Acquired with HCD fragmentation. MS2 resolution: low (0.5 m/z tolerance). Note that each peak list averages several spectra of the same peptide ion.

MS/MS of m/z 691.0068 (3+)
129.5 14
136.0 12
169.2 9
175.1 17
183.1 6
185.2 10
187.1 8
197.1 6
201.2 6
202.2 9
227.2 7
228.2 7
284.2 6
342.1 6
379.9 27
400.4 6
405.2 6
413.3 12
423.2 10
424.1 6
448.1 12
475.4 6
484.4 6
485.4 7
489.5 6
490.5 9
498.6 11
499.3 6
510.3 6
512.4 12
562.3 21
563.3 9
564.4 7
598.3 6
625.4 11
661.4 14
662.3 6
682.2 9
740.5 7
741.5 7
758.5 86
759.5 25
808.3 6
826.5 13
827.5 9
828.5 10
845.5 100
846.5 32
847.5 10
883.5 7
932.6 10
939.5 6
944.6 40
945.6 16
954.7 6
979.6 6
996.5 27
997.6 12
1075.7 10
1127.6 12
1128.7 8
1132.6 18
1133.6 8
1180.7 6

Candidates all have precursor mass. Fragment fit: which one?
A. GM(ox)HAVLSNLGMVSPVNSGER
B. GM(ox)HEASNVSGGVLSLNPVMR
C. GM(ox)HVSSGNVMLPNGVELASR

A.

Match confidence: high, 99%
Assigned peaks: 175.1 (y1) | 187.1 (b2-H2O) | 342.1 (b3) | 379.9 (y7^2) | 413.3 (b4) | 423.2 (y8^2) | 498.6 (b10^2) | 512.4 (b5) | 562.3 (y5) | 563.3 (y5 M+1) | 625.4 (b6) | 661.4 (y6) | 662.3 (y6 M+1) | 740.5 (y7-H2O) | 758.5 (y7) | 759.5 (y7 M+1) | 826.5 (b8) | 828.5 (y8-NH3) | 845.5 (y8) | 846.5 (y8 M+1) | 939.5 (b9) | 944.6 (y9) | 945.6 (y9 M+1) | 979.6 (b10-NH3) | 996.5 (b10) | 997.6 (b10 M+1) | 1075.7 (y10) | 1127.6 (b11) | 1128.7 (b11 M+1) | 1132.6 (y11) | 1133.6 (y11 M+1)